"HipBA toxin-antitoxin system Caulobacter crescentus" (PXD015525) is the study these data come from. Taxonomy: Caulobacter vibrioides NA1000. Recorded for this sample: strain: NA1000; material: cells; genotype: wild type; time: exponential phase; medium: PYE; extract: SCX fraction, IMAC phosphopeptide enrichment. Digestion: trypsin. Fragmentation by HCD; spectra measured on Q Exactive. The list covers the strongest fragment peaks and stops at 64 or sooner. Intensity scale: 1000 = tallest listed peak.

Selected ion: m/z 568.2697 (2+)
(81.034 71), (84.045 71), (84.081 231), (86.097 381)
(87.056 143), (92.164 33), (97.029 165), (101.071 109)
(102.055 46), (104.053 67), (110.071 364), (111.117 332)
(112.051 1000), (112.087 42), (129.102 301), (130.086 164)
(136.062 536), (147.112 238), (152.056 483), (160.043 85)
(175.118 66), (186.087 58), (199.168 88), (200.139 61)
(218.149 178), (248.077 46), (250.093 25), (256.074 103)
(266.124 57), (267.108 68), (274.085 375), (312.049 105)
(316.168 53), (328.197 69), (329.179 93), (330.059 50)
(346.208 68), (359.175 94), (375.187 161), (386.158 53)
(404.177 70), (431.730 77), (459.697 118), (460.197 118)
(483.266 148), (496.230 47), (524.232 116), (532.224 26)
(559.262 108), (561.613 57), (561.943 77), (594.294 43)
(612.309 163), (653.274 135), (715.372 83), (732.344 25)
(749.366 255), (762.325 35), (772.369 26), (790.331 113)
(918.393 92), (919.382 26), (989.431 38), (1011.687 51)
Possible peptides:
1. (fo)-MNIHEHQAK, 90%
Mods: formylation on the N-terminus; Monoisotopic mass: 1134.5240 Da; Precursor mass error: +0.7 ppm; Backbone bonds with an ion: 8 of 8; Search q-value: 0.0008; Protein match: Succinate--CoA ligase [ADP-forming] subunit beta (sucC, B8GYZ1); Location: 1-9; Protein's organism: Caulobacter vibrioides; Measured neutral mass: 1134.525 Da
Labelled peaks:
imm E-H2O	84.045
imm K-NH3	84.081
imm L/I	86.097
imm N	87.056
imm Q	101.071
imm E	102.055
imm M	104.053
imm H	110.071
y1-H2O+	129.102
y1-NH3+	130.086
y1+	147.112
b1+	160.043
y2-H2O+	200.139
y2+	218.149
b2-H2O+	256.074
internal HQ	266.124
internal HE	267.108
b2+	274.085
y3-H2O+	328.197
y3-NH3+	329.179
y3+	346.208
a3+	359.175
y6++	375.187
y7++	431.730
b7++	459.697
b7++ isotope	460.197
y4+	483.266
a4+	496.230
b4+	524.232
internal HEHQ	532.224
precursor-H2O++	559.262
y5-H2O+	594.294
y5+	612.309
b5+	653.274
y6-NH3+	732.344
y6+	749.366
b6+	790.331
b7+	918.393
b8+	989.431